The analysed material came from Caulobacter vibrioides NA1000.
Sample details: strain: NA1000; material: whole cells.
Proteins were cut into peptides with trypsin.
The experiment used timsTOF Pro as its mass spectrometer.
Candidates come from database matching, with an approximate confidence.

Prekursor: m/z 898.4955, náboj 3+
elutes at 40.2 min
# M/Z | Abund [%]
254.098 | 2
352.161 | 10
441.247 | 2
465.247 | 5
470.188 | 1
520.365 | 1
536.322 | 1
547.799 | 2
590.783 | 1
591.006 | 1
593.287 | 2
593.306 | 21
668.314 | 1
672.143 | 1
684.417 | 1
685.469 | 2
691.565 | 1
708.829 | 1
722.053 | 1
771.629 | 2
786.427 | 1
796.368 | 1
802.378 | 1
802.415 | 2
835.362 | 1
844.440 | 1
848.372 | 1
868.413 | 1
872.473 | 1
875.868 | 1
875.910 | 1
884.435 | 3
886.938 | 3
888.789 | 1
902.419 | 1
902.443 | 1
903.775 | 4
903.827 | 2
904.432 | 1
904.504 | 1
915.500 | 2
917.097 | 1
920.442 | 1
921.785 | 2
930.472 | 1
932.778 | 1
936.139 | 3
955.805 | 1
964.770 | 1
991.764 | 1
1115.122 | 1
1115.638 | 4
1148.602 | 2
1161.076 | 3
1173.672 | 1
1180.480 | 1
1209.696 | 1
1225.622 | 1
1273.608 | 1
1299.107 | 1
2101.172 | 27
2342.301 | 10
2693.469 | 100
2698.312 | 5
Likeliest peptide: DHVLQPPYVVKPNAEGSSVGVFIIK
Probability: 60%
Lower-ranked matches: something else (40%)
Observed mass: 2692.465 Da
Peaks accounted for: [(2101.172, "y20+"), (1115.122, "y21++ +Q"), (2342.301, "y22+ +L"), (352.161, "b3+ +DHV"), (465.247, "b4+ +L"), (593.306, "b5+ +Q"), (1148.602, "b10+"), (844.440, "b15++"), (2693.469, "precursor+")]